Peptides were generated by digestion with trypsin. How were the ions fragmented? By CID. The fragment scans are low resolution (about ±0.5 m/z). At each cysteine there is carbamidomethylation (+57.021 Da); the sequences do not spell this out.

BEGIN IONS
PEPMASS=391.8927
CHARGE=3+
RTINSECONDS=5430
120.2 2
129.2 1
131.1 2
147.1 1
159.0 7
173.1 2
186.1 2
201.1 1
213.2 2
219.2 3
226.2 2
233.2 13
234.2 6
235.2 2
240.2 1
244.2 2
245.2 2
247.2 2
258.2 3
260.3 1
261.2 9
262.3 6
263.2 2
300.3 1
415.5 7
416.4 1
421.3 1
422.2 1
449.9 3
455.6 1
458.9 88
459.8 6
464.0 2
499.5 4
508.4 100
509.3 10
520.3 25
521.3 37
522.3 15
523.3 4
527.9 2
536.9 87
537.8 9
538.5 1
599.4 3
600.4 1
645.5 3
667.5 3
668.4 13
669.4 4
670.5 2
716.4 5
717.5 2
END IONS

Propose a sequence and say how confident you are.
TGVSLAHFLTK, 99%

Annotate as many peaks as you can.
120.2 -> imm(F); 159.0 -> b2; 258.2 -> b3; 415.5 -> y7++; 449.9 -> y8-H2O++; 458.9 -> y8++; 508.4 -> y4 or y9++; 527.9 -> y10-H2O++; 536.9 -> y10++; 645.5 -> y5; 716.4 -> y6; 717.5 -> y6 iso1

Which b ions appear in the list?
b2 and b3.

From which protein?
UDP-N-acetylmuramoylalanine--D-glutamate ligase (murD, Q6MIF8, Bdellovibrio bacteriovorus), residues 21 to 31.

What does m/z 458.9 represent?
The peak at m/z 458.9 is the ion y8++, which here means the last 8 residues (SLAHFLTK), charge 2+.